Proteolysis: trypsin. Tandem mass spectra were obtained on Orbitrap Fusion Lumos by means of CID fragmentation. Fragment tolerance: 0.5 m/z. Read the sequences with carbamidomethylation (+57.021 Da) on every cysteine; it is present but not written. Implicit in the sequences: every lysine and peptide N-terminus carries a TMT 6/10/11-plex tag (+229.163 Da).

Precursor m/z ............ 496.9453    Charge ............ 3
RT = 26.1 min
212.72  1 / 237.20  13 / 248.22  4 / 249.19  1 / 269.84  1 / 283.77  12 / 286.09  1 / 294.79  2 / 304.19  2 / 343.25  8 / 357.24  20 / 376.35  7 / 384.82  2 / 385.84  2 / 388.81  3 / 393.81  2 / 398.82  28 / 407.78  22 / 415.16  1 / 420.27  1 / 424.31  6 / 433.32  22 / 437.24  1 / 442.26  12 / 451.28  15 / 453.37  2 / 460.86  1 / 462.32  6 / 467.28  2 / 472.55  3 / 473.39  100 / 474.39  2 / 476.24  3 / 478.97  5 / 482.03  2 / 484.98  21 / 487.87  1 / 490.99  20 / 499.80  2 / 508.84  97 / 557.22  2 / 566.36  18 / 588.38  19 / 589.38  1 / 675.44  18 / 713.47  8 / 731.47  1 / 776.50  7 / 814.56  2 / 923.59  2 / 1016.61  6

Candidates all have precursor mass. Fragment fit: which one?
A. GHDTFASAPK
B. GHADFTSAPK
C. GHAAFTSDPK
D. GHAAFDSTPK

C fits best.

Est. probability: 99%
Matched peaks: 376.35 [y1], 473.39 [y2], 237.20 [y2^2], 588.38 [y3], 294.79 [y3^2], 675.44 [y4], 776.50 [y5], 388.81 [y5^2], 923.59 [y6], 462.32 [y6^2], 424.31 [b2], 248.22 [b3^2], 566.36 [b4], 283.77 [b4^2], 713.47 [b5], 357.24 [b5^2], 407.78 [b6^2], 451.28 [b7^2], 1016.61 [b8], 508.84 [b8^2], 453.37 [y6-18^2], 398.82 [b6-18^2], 442.26 [b7-18^2], 467.28 [a3], 490.99 [precursor-18^3], 474.39 [y2 M+1], 589.38 [y3 M+1]